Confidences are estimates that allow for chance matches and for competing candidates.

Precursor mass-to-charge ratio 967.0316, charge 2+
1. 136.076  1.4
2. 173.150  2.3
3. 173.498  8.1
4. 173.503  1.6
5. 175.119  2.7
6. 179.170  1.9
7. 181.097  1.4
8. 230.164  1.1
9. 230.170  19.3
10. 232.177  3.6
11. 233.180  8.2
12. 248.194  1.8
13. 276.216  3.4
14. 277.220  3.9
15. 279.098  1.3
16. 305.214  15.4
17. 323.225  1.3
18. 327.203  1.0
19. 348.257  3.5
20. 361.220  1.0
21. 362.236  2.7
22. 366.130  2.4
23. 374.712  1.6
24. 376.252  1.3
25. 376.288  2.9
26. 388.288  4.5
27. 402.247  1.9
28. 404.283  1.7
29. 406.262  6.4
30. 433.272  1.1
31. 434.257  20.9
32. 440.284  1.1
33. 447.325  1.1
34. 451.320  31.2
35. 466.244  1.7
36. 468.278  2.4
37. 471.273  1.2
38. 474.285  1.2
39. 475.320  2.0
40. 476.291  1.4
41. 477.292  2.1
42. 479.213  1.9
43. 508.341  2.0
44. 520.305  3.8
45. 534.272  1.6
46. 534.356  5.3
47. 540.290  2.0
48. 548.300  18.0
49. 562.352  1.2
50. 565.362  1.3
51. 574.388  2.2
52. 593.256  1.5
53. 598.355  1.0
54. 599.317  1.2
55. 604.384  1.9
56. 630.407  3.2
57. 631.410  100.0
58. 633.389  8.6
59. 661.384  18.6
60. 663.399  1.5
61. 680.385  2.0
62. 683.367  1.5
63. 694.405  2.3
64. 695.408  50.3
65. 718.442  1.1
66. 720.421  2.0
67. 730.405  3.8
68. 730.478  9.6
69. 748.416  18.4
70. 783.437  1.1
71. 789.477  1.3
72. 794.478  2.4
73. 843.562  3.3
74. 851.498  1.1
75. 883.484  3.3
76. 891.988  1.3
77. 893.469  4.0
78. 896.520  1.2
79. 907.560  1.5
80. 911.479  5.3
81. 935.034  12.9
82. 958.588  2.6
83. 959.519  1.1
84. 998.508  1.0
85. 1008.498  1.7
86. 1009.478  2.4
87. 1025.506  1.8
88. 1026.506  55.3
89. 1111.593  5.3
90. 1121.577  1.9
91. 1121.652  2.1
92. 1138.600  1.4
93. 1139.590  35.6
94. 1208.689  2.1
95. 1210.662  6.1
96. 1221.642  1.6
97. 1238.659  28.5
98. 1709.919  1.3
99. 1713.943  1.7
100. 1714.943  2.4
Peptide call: [TMTpro]-ENLSYDLVPM[Oxidation]K[TMTpro]
Assignment confidence: 0.99
Calculated monoisotopic mass: 1932.0523 Da | Share of listed intensity explained: 78% | Bonds covered: 10 of 10 | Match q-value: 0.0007 | Protein's organism: Rattus norvegicus | Observed mass: 1932.049 Da | Order not fixed by the main ion series: none
Ion assignments: {"y3-CH4SO": 631.410, "b6": 1026.506, "y3": 695.408, "b7": 1139.590, "y1": 451.320, "b8": 1238.659, "b1": 434.257, "b3": 661.384, "b4": 748.416, "b2": 548.300, "cleaved tag": 305.214, "p-CH4SO^2": 935.034, "y4-CH4SO": 730.478, "a3": 633.389, "a1": 406.262, "a8": 1210.662, "b5": 911.479, "y2-CH4SO": 534.356, "a7": 1111.593, "b5-H2O": 893.469, "b4-H2O": 730.405, "a2": 520.305, "a5": 883.484, "y5-CH4SO": 843.562, "y6-CH4SO": 958.588, "y4": 794.478, "b6-NH3": 1009.478, "int(SYD)": 366.130, "y7-CH4SO": 1121.652, "y8-CH4SO": 1208.689, "a4": 720.421, "b7-H2O": 1121.577, "int(LSYD)": 479.213, "b6-H2O": 1008.498, "b8-NH3": 1221.642, "y5": 907.560, "imm. Y": 136.076, "int(YD)": 279.098, "y2": 598.355, "a6": 998.508}

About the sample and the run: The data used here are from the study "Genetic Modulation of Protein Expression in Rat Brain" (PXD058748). Sample species: Rattus norvegicus. Digestion protease: trypsin. Measured on Orbitrap Fusion (HCD).